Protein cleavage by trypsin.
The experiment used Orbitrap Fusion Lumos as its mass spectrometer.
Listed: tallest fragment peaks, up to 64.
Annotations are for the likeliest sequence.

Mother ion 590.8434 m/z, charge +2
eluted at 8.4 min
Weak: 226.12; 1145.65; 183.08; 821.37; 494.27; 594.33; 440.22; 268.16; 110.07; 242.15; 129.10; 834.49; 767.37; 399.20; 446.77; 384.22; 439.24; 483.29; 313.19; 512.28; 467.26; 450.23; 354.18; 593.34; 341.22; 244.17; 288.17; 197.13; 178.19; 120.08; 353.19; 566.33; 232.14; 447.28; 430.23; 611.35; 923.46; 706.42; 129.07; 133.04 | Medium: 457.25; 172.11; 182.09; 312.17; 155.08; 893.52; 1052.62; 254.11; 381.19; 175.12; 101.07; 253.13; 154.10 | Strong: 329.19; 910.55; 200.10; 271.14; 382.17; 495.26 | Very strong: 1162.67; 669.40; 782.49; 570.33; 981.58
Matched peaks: 101.07 -> a_1, 155.08 -> int. PG, 172.11 -> a_2, 175.12 -> y_1, 182.09 -> b_2-H2O, 183.08 -> b_2-NH3, 200.10 -> b_2, 226.12 -> int. QP, 232.14 -> y_2, 242.15 -> int. QL, 253.13 -> b_3-H2O, 254.11 -> b_3-NH3, 271.14 -> b_3, 312.17 -> y_3-NH3, 313.19 -> int. AQL, 329.19 -> y_3, 341.22 -> int. QLV, 381.19 -> b_4-H2O, 382.17 -> b_4-NH3, 384.22 -> int. AAQL, 399.20 -> b_4, 439.24 -> y_4-H2O, 440.22 -> y_4-NH3, 457.25 -> y_4, 494.27 -> b_5-H2O, 495.26 -> b_5-NH3, 512.28 -> b_5, 570.33 -> y_5, 593.34 -> b_6-H2O, 594.33 -> b_6-NH3, 611.35 -> b_6, 669.40 -> y_6, 706.42 -> b_7-H2O, 782.49 -> y_7, 834.49 -> b_8-H2O, 893.52 -> y_8-NH3, 910.55 -> y_8, 981.58 -> y_9, 1052.62 -> y_10
Plausible peptides:
1) QAAQLVLQPGR (firm, 99%)
PTMs: none | Theoretical neutral mass: 1179.6724 Da | Explained intensity: 81% | Measured neutral mass: 1179.672 Da